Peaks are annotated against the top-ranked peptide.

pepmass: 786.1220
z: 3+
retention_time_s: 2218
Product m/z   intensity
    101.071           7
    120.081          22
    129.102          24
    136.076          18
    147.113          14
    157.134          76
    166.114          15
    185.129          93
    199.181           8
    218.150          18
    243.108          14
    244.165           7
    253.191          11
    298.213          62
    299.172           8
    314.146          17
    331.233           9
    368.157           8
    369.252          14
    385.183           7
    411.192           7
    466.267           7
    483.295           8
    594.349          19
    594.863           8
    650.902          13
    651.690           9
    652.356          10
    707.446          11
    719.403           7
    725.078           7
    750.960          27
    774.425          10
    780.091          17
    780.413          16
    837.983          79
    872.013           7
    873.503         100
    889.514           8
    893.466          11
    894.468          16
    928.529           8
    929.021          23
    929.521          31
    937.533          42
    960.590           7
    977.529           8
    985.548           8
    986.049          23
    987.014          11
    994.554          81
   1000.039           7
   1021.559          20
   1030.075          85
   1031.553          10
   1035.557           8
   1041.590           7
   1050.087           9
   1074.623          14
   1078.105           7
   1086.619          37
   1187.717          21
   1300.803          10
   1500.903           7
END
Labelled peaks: Q immonium at 101.071 | y1-H2O at 129.102 | y1 at 147.113 | a2 at 157.134 | b2 at 185.129 | y2 at 218.150 | int. NQ at 243.108 | b3 at 298.213 | int. LAN at 299.172 | int. ANQ at 314.146 | y3 at 331.233 | b4 at 369.252 | int. ANQA at 385.183 | b5-NH3 at 466.267 | b5 at 483.295 | y12++ at 650.902 | y13++ at 707.446 | y14++ at 750.960 | y15++ at 837.983 | y16++ at 873.503 | y17-H2O++ at 928.529 | y17-NH3++ at 929.021 | y17-NH3++ iso1 at 929.521 | y17++ at 937.533 | y9 at 960.590 | y18-H2O++ at 985.548 | y18-NH3++ at 986.049 | y18++ at 994.554 | y19-NH3++ at 1021.559 | y19++ at 1030.075 | y10 at 1074.623 | y20-NH3++ at 1078.105 | y20++ at 1086.619 | y11 at 1187.717 | y12 at 1300.803 | y14 at 1500.903
Call: ALLANQAC(+71.04)SLILNGRITTTLAK
Reliability: 90%
Modifications: propionamide on C8
Molecular formula: C102H182N30O31S
Calculated mass: 2355.3308 Da
Precursor error: +5.7 ppm
Cleavages seen: 15 of 21
Protein's organism: Akkermansia muciniphila
Neutral mass: 2355.344 Da

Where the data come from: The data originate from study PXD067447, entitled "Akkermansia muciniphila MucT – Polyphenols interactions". In terms of species, the sample is from Akkermansia muciniphila ATCC BAA-835. The protein sample was treated with trypsin for digestion. The peptide ions were fragmented by HCD; the mass spectrometer was Orbitrap Exploris 480.